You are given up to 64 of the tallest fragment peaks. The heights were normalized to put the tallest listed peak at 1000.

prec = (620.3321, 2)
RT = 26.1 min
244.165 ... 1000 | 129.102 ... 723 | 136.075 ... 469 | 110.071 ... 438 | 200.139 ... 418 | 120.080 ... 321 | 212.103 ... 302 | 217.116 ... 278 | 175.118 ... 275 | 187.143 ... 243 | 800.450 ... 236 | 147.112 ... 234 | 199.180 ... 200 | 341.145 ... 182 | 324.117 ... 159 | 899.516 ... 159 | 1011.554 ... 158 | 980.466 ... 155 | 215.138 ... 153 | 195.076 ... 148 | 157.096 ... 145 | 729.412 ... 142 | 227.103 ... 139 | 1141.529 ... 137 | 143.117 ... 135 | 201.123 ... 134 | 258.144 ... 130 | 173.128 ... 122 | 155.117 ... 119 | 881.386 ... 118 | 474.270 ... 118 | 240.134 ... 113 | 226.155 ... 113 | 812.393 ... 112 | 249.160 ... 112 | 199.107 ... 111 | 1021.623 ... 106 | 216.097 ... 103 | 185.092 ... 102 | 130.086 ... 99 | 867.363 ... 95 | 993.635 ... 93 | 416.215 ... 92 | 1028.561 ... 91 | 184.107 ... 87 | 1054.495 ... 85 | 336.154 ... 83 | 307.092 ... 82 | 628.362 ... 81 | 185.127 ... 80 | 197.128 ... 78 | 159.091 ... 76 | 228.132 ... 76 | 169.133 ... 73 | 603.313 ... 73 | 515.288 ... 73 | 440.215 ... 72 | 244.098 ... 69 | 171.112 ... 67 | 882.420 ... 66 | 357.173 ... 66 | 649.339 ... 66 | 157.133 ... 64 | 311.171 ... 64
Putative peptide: NPEVATLVGDPK
P(correct): 0.99
PTMs: none; Calculated mass: 1238.6507 Da; Precursor mass error: -0.8 ppm; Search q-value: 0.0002; Precursor neutral mass: 1238.650 Da
Annotated peaks:
244.17: y2
129.10: y1-H2O
212.10: b2
800.45: y8
147.11: y1
341.15: b3
324.12: b3-NH3
899.52: y9
195.08: b2-NH3
729.41: y7
226.16: y2-H2O
130.09: y1-NH3
416.22: y4
1028.56: y10
184.11: a2
628.36: y6
440.22: b4

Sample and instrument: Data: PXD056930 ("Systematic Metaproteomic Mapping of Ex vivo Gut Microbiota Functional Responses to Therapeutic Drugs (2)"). Experimental condition: organism: human gut metagenome; material: feces (ex vivo cultured gut microbiota). The enzyme used for digestion was trypsin. MS2 spectra: HCD, acquired on Orbitrap Exploris 480.